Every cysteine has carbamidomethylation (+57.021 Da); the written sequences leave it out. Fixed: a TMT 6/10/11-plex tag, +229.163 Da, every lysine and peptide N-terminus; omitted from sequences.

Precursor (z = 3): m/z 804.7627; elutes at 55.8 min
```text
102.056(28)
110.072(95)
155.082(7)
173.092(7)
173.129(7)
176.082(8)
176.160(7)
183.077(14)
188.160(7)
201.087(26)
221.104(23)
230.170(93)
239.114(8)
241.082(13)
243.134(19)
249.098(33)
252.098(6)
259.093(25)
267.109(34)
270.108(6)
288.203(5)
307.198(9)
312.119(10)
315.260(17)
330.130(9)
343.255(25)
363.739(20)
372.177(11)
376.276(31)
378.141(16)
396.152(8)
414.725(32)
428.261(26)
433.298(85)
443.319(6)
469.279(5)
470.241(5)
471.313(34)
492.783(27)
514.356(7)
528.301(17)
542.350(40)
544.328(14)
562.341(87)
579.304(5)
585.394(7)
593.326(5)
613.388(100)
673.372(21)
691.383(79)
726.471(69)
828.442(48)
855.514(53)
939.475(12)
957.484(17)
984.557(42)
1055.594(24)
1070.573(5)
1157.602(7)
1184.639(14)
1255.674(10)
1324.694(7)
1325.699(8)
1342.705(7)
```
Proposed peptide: LQAALEEAEASLEHEEGK (tentative); or IQAALEEAEASLEHEEGK (tentative)
Neutral mass: 2411.266 Da
Fragment assignments (top candidate): {"y1": 376.28, "y2": 433.30, "y3": 562.34, "y4": 691.38, "y5": 828.44, "y5²⁺": 414.73, "y6": 957.48, "y7": 1070.57, "y8": 1157.60, "y8²⁺": 579.30, "b1": 343.26, "b2": 471.31, "b3": 542.35, "b4": 613.39, "b5": 726.47, "b6": 855.51, "b7": 984.56, "b8": 1055.59, "b9": 1184.64, "b10": 1255.67, "b11": 1342.71, "y3-H2O": 544.33, "y4-H2O": 673.37, "y6-H2O": 939.48, "y6-H2O²⁺": 470.24, "b11-H2O": 1324.69, "a1": 315.26, "a2": 443.32, "a3": 514.36, "a4": 585.39, "int(EA-CO)": 173.09, "int(EA-H2O)": 183.08, "int(EA)": 201.09, "int(EH-CO)": 239.11, "int(EE-H2O)": 241.08, "int(LE)": 243.13, "int(EH-H2O)": 249.10, "int(EE)": 259.09, "int(EH)": 267.11, "int(EEA-H2O)": 312.12, "int(EEA)": 330.13, "int(LEE)": 372.18, "int(EHE-H2O)": 378.14, "int(EHE)": 396.15, "E immonium": 102.06, "H immonium": 110.07, "tag ion": 230.17, "b11-H2O M+1": 1325.70}

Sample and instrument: Source species: Mus musculus. Recorded for this sample: strain: C57BL/6 background; material: tibialis anterior muscle; health: mixed: healthy and Duchenne muscular dystrophy models; time: 80 weeks of age; multiplexed genotypes: wild type, mdx, mdx52 (3 mice each); fraction: IEF fraction 33. Proteins were proteolysed with trypsin. Note that the data were acquired on Q Exactive with HCD fragmentation.